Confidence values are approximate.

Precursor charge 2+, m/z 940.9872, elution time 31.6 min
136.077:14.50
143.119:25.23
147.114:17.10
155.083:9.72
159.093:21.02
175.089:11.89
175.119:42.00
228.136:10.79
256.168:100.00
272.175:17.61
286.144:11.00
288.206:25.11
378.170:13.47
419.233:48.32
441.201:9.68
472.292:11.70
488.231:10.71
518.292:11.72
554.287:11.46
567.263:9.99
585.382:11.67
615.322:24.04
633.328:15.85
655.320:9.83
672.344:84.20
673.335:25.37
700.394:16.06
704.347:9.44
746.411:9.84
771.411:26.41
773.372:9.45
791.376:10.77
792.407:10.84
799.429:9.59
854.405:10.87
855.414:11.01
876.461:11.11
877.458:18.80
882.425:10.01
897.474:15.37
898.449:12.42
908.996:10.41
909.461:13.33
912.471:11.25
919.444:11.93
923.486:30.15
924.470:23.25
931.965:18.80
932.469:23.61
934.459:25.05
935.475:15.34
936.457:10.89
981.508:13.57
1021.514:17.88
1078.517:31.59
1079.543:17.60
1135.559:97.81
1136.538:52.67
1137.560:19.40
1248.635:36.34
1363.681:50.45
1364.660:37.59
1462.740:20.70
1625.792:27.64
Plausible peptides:
1. [+27.9949]-VKYVDLGGSYVGPTQNR: possible, 50%
2. VK[+27.9949]YVDLGGSYVGPTQNR: possible, 40%
Too few site-determining ions to place the modification firmly.
Protein match: Amine oxidase [flavin-containing] B (MAOB, P27338) | Taxon: Homo sapiens | Observed mass: 1879.960 Da
Peaks accounted for, assuming the first: y1 (175.119), y5 (615.322), y6 (672.344), y7 (771.411), y8 (934.459), y9 (1021.514), y10 (1078.517), y11 (1135.559), y12 (1248.635), y14 (1462.740), y15 (1625.792), y16²⁺ (877.458), b2 (256.168), b3 (419.233), b4 (518.292), b5 (633.328), b6 (746.411), b13 (1363.681), y6-NH3 (655.320), b13-H2O²⁺ (673.335), p-H2O²⁺ (931.965), p-NH3²⁺ (932.469), GP internal (155.083), LGG internal (228.136), YVD internal (378.170), imm Y (136.077)

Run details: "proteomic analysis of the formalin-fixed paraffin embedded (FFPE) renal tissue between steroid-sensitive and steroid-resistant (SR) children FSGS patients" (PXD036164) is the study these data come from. Species sampled: Homo sapiens. Proteins were proteolysed with trypsin. Acquisition details: instrument Q Exactive HF, fragmentation HCD.